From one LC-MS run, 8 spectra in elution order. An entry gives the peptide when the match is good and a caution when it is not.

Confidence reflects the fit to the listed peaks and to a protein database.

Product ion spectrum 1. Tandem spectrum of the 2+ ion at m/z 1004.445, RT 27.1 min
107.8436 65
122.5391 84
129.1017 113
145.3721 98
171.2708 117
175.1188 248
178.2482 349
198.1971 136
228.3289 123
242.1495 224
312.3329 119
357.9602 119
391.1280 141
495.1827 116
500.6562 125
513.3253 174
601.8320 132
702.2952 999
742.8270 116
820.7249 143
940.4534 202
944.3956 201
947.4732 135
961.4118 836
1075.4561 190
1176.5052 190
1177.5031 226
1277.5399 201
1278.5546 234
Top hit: GAIVDM(ox)QTTNPSGW(ox)NNDR
Match probability: 35%
Precursor neutral mass: 2006.875 Da
Fragment annotation:
175.1188 → y1+
961.4118 → y8+
1075.4561 → y9+
1176.5052 → y10+
1277.5399 → y11+
242.1495 → b3+
702.2952 → y5-H2O+
391.1280 → DM(ox)Q internal
1177.5031 → y10+ isotope

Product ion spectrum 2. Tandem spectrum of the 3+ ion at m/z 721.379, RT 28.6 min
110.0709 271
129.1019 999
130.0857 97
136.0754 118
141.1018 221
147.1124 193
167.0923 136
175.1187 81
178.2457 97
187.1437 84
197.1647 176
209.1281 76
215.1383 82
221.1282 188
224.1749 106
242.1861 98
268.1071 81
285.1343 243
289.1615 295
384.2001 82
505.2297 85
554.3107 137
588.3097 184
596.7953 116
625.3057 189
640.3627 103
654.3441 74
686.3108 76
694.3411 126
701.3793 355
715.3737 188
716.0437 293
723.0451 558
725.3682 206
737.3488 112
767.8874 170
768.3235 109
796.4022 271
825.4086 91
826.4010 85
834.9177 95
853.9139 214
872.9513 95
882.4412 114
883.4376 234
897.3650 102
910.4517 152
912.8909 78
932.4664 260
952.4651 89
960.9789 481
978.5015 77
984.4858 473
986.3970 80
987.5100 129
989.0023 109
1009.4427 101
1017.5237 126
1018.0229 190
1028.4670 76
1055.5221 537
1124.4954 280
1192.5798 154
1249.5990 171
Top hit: KLTLDGATIH(cam)ATSAHGLENR
Match probability: 60%
Next best: KLTLD(cam)GATIHATSAHGLENR (prob. 10%)
These differ only in where the modification sits.
Precursor neutral mass: 2161.115 Da
Fragment annotation for the first candidate:
175.1187 → y1+
289.1615 → y2+
588.3097 → y5+
725.3682 → y6+
796.4022 → y7+
883.4376 → y8+
984.4858 → y9+
1055.5221 → y10+
1249.5990 → y11+
625.3057 → y11++
767.8874 → y14++
853.9139 → y16++
910.4517 → y17++
960.9789 → y18++
1017.5237 → y19++
242.1861 → b2+
554.3107 → b10++
952.4651 → y18-NH3++
224.1749 → b2-H2O+
715.3737 → precursor-H2O+++
187.1437 → LT-CO internal
215.1383 → LT internal
110.0709 → H immonium
1018.0229 → y19++ isotope

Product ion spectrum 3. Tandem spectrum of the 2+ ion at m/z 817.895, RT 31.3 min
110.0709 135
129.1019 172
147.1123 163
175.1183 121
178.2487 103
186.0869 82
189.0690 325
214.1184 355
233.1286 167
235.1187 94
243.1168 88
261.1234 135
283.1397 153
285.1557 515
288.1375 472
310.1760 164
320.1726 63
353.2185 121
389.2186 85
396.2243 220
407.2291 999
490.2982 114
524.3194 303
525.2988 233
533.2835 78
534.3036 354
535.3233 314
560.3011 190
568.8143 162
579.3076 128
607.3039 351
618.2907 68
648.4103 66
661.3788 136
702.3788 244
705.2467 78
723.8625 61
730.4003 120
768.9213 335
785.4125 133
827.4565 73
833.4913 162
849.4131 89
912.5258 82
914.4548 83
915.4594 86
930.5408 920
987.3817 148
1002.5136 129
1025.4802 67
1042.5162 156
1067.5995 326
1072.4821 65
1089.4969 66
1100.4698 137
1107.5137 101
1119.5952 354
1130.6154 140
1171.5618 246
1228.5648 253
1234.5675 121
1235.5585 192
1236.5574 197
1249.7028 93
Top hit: VNAIEQEM(ox)PDTLTR as its M+2 isotope
Match probability: 25%
Next best: VNAIEQEM(ox)PDTITR as its M+2 isotope (prob. 25%); VNAIEQ(deam)EM(ox)PDTLTR as its M+1 isotope (prob. 25%)
Precursor neutral mass: 1633.775 Da (M+2 peak)
Fragment annotation for the first candidate:
175.1183 → y1+
490.2982 → y4+
702.3788 → y6+
849.4131 → y7+
1235.5585 → y10+
214.1184 → b2+
285.1557 → b3+
785.4125 → y7-CH4SO+
914.4548 → y8-CH4SO+
1042.5162 → y9-CH4SO+
1089.4969 → y9-NH3+
1171.5618 → y10-CH4SO+
915.4594 → y8-CH4SO+ isotope
1236.5574 → y10+ isotope

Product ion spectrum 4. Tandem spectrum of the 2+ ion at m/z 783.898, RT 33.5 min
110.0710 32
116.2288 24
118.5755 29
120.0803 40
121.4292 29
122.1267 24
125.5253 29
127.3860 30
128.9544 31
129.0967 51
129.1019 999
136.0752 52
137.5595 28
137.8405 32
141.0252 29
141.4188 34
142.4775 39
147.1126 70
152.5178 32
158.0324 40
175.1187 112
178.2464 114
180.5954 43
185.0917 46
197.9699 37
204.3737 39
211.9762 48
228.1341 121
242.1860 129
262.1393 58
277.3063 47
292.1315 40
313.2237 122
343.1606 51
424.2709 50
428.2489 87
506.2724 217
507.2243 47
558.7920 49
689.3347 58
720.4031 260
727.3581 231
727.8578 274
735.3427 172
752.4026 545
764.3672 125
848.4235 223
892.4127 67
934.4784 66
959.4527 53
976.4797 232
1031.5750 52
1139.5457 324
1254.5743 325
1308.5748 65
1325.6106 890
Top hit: LKADYQINDW(diox)LR
Match probability: 90%
Calculated monoisotopic mass: 1565.7838 Da | Precursor neutral mass: 1565.781 Da
Fragment annotation:
175.1187 → y1+
506.2724 → y3+
735.3427 → y5+
848.4235 → y6+
976.4797 → y7+
1139.5457 → y8+
1254.5743 → y9+
1325.6106 → y10+
727.3581 → y11++
242.1860 → b2+
313.2237 → b3+
428.2489 → b4+
959.4527 → y7-NH3+
1308.5748 → y10-NH3+
228.1341 → IN internal
292.1315 → YQ internal
343.1606 → IND internal
136.0752 → Y immonium
727.8578 → y11++ isotope

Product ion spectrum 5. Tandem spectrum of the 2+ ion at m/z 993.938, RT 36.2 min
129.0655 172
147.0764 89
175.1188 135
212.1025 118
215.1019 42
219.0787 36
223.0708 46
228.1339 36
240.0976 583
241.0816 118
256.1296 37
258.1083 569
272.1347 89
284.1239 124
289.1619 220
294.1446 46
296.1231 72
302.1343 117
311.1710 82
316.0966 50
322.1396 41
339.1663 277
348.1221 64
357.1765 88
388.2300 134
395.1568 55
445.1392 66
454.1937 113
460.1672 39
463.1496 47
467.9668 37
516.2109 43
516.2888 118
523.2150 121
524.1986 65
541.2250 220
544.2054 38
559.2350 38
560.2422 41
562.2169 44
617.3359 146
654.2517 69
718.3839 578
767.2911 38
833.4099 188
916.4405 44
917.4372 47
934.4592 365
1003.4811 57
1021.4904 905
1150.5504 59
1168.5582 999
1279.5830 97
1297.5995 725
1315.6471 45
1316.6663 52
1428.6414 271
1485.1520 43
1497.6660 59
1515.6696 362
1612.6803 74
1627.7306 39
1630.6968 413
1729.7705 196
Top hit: EQVDSM(ox)E(me)FSTDTAQVNR
Match probability: 65%
Next best: EQVDSM(ox)EFSTD(me)TAQVNR (prob. 15%)
These differ only in where the modification sits.
Precursor neutral mass: 1985.861 Da
Fragment annotation for the first candidate:
175.1188 → y1+
289.1619 → y2+
388.2300 → y3+
516.2888 → y4+
1428.6414 → y12+
1515.6696 → y13+
1630.6968 → y14+
1729.7705 → y15+
258.1083 → b2+
357.1765 → b3+
559.2350 → b5+
272.1347 → y2-NH3+
1497.6660 → y13-H2O+
1612.6803 → y14-H2O+
240.0976 → b2-H2O+
241.0816 → b2-NH3+
339.1663 → b3-H2O+
454.1937 → b4-H2O+
541.2250 → b5-H2O+
284.1239 → VDS-H2O internal
302.1343 → VDS internal

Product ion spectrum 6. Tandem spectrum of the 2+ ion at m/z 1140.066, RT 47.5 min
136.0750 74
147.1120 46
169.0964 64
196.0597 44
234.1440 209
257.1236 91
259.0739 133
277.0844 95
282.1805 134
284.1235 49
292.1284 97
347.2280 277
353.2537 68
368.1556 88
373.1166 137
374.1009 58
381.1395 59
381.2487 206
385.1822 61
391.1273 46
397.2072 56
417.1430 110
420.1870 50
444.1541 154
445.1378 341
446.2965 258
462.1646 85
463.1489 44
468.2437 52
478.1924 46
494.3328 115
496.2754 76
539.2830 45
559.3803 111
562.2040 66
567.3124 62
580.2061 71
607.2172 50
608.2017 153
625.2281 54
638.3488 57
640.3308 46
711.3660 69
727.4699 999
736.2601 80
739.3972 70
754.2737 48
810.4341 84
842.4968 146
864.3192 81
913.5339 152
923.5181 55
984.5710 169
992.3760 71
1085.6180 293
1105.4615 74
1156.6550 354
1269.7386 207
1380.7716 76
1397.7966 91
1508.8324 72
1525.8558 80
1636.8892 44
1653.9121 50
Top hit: EM(ox)NAYQ(deam)QQLATAADPALVISK
Match probability: 95%
Calculated monoisotopic mass: 2278.1151 Da | Precursor neutral mass: 2278.117 Da
Fragment annotation:
147.1120 → y1+
234.1440 → y2+
347.2280 → y3+
446.2965 → y4+
559.3803 → y5+
727.4699 → y7+
842.4968 → y8+
913.5339 → y9+
984.5710 → y10+
1085.6180 → y11+
1156.6550 → y12+
1269.7386 → y13+
1397.7966 → y14+
1525.8558 → y15+
277.0844 → b2+
391.1273 → b3+
462.1646 → b4+
625.2281 → b5+
754.2737 → b6+
1380.7716 → y14-NH3+
1508.8324 → y15-NH3+
1636.8892 → y16-H2O+
259.0739 → b2-H2O+
373.1166 → b3-H2O+
374.1009 → b3-NH3+
444.1541 → b4-H2O+
445.1378 → b4-NH3+
607.2172 → b5-H2O+
608.2017 → b5-NH3+
736.2601 → b6-H2O+
864.3192 → b7-H2O+
992.3760 → b8-H2O+
1105.4615 → b9-H2O+
169.0964 → PA internal
257.1236 → QQ internal
282.1805 → PAL internal
284.1235 → ADP internal
381.2487 → PALV internal
397.2072 → DPAL internal
478.1924 → NAYQ(deam) internal
494.3328 → PALVI internal
136.0750 → Y immonium

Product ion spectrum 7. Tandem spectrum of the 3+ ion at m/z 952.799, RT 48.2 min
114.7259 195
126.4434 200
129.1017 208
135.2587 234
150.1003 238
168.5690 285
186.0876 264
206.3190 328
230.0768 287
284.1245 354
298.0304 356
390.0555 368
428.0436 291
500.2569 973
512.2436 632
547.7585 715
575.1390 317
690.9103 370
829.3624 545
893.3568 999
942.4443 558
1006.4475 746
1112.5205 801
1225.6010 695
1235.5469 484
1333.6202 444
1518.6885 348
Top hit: DAENKPVEGTAILGQVDILN(deam)M(ox)MPNNR
Match probability: 45%
Next best: DAENKPVEGTAILGQVDILN(deam)MM(ox)PNNR (prob. 45%)
These differ only in where the modification sits.
Precursor neutral mass: 2855.375 Da
Fragment annotation for the first candidate:
500.2569 → y4+
893.3568 → y7+
1006.4475 → y8+
1333.6202 → y11+
1518.6885 → y13+
1112.5205 → b11+
1225.6010 → b12+
829.3624 → y7-CH4SO+
942.4443 → y8-CH4SO+
512.2436 → b10-H2O++
547.7585 → b11-H2O++
186.0876 → GQ internal

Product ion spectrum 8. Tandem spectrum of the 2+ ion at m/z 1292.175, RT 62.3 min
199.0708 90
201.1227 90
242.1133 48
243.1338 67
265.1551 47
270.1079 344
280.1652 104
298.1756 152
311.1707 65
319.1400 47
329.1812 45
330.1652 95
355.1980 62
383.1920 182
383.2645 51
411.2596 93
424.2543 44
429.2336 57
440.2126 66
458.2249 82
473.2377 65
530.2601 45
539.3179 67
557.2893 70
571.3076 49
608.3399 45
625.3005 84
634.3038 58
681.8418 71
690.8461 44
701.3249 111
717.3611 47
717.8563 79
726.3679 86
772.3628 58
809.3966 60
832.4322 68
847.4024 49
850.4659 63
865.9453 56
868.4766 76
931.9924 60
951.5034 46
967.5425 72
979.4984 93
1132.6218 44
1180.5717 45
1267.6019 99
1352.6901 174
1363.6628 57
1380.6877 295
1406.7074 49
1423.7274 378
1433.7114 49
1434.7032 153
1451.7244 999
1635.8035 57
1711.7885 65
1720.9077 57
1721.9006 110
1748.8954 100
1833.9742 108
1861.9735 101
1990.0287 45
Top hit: QSSRPYLFSNSLAPSIIGASLEVF
Match probability: 90%
Calculated monoisotopic mass: 2582.3381 Da | Species: Prevotella intermedia | Precursor neutral mass: 2582.335 Da | Termini: one end was not made by the enzyme
Fragment annotation:
265.1551 → y2+
1132.6218 → y11+
832.4322 → b7+
979.4984 → b8+
1180.5717 → b10+
1267.6019 → b11+
1380.6877 → b12+
690.8461 → b12++
1451.7244 → b13+
726.3679 → b13++
1635.8035 → b15+
1748.8954 → b16+
1861.9735 → b17+
1990.0287 → b19+
199.0708 → b2-NH3+
1363.6628 → b12-NH3+
681.8418 → b12-H2O++
1433.7114 → b13-H2O+
1434.7032 → b13-NH3+
717.3611 → b13-H2O++
717.8563 → b13-NH3++
809.3966 → b15-H2O++
865.9453 → b16-H2O++
951.5034 → a8+
1352.6901 → a12+
1423.7274 → a13+
1720.9077 → a16+
1833.9742 → a17+
201.1227 → SL internal
243.1338 → LE internal
280.1652 → PSI-H2O internal
298.1756 → PSI internal
329.1812 → IGAS internal
330.1652 → SLE internal
411.2596 → PSII internal
429.2336 → SLEV internal
539.3179 → PSIIGA internal
1721.9006 → a16+ isotope

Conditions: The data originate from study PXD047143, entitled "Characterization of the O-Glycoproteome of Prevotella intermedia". Source species: Prevotella intermedia ATCC 25611 = DSM 20706. The sample: strain: ATCC 25611. For digestion, trypsin was used. Which instrument? Orbitrap Fusion Lumos.